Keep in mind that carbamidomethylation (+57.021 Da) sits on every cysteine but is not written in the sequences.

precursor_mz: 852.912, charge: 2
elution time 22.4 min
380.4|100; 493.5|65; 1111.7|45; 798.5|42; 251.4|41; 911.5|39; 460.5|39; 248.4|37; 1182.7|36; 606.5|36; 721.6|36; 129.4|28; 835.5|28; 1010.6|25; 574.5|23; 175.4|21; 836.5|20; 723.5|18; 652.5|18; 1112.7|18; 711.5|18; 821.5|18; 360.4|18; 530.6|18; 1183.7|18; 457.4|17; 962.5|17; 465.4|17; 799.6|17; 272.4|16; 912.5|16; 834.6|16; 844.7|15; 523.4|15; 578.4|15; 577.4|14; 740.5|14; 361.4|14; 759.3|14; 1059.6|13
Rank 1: TSGNYATVISHNPDTK (near certain, 99%)
Formula: C72H113N21O27 | Share of listed intensity explained: 45% | Backbone bonds with an ion: 11 of 15 | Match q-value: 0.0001
Matched peaks: 248.4 is y2 | 460.5 is y4 | 574.5 is y5 | 711.5 is y6 | 798.5 is y7 | 911.5 is y8 | 1010.6 is y9 | 1111.7 is y10 | 1182.7 is y11 | 759.3 is y14++ | 360.4 is b4 | 523.4 is b5 | 721.6 is y13-H2O++ | 577.4 is b6-NH3 | 799.6 is y7 isotope | 912.5 is y8 isotope | 1112.7 is y10 isotope | 1183.7 is y11 isotope

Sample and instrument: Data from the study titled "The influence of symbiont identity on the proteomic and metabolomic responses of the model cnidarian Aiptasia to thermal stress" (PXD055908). Derived from Exaiptasia diaphana. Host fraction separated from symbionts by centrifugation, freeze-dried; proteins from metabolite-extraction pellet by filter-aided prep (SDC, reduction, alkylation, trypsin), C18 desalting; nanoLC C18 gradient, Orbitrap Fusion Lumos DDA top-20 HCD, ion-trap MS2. Experimental condition: material: host tissue fraction (symbionts removed). Proteins were subjected to digestion with trypsin. Instrument = Orbitrap Fusion Lumos; fragmentation = HCD. Expect fragment mass errors of up to 0.5 m/z.